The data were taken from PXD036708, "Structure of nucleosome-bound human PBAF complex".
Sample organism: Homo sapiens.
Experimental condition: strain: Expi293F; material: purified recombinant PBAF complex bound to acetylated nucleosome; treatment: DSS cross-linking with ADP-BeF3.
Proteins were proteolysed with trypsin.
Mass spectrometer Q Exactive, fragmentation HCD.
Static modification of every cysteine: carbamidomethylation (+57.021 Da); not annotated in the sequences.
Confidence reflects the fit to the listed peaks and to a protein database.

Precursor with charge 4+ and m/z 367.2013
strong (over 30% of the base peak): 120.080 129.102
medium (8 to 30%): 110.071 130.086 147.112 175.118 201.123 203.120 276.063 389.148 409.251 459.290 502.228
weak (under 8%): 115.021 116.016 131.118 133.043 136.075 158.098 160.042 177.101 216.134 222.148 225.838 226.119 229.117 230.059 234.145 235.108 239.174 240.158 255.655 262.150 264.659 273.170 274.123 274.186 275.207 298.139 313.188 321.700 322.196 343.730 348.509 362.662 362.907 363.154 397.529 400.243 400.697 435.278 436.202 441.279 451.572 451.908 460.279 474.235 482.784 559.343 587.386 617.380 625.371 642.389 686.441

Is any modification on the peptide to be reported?
No, there is none to report.

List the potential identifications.
* LCDLFMVKPSKK [99%]

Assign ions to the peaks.
* 120.080 = F immonium
* 129.102 = y1-H2O
* 130.086 = y1-NH3
* 133.043 = C(cam) immonium
* 147.112 = y1
* 201.123 = internal DL-CO
* 216.134 = internal SK
* 229.117 = internal DL
* 273.170 = y7 3+
* 274.123 = b2
* 275.207 = y2
* 276.063 = internal CD
* 313.188 = internal KPS
* 322.196 = y8 3+
* 343.730 = y6 2+
* 389.148 = b3
* 400.243 = y7-H2O 2+
* 409.251 = y7 2+
* 441.279 = y4-H2O
* 451.572 = y11 3+
* 451.908 = y11 3+ isotope
* 459.290 = y4
* 474.235 = a4
* 482.784 = y8 2+
* 502.228 = b4
* 587.386 = y5

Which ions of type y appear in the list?
y1, y2, y4, y5, y6, y7, y8 and y11.

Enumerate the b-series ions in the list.
b2, b3 and b4.

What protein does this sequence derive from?
Protein polybromo-1 (PBRM1, Q86U86), residues 542 to 553.

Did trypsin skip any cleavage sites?
The peptide has 1, after K11.